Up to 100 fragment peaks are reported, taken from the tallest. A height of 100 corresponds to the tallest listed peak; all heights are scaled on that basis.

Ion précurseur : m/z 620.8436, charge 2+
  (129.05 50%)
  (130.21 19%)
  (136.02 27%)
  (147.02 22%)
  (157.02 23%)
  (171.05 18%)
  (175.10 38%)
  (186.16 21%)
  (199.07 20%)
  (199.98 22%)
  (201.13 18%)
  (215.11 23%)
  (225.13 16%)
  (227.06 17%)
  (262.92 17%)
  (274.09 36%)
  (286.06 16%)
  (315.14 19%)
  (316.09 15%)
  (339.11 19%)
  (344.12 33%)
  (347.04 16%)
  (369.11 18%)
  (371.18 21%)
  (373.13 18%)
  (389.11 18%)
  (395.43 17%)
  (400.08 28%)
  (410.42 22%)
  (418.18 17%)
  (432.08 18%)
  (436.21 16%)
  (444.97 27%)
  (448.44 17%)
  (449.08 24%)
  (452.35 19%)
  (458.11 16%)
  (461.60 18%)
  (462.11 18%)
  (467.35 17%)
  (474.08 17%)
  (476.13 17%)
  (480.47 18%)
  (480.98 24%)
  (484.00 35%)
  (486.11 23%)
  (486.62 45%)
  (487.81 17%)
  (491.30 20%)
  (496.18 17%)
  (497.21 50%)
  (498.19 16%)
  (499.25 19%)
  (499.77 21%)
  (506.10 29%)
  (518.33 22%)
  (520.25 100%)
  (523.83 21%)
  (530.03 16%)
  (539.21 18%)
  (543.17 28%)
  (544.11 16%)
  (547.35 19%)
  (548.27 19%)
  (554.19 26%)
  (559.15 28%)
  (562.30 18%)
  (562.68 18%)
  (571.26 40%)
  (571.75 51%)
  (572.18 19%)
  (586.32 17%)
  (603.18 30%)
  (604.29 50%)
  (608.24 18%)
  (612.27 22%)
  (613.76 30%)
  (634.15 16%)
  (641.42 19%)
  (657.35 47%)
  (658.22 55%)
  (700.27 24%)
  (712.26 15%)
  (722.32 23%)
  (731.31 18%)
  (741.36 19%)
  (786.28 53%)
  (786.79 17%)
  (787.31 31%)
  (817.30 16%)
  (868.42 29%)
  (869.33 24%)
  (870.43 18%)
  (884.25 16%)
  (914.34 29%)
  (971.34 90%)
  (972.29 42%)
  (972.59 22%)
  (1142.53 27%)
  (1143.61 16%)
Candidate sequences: {"VGLGQEHFVVR": "firm"}
Formula: C56H89N17O15 | Calculated monoisotopic mass: 1239.6724 Da | Precursor error: +0.2 ppm | Cleavages seen: 10 of 10 | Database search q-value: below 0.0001 | Protein's organism: Trichodesmium erythraeum
Fragment ions: 129.05 -> a2, 157.02 -> b2, 175.10 -> y1, 274.09 -> y2, 373.13 -> y3, 486.62 -> y8++, 520.25 -> y4, 571.75 -> y10++, 657.35 -> y5, 786.28 -> y6, 868.42 -> b8, 914.34 -> y7, 971.34 -> y8, 972.29 -> y8 13C

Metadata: Species: Trichodesmium erythraeum IMS101. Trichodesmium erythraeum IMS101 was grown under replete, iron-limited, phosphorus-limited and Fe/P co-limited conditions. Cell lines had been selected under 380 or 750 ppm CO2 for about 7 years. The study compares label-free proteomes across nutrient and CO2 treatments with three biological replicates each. Sample conditions: strain: IMS101. Enzymatic digestion was performed using trypsin. The experiment used Orbitrap Fusion as its mass spectrometer. MS2 resolution: low (0.5 m/z tolerance).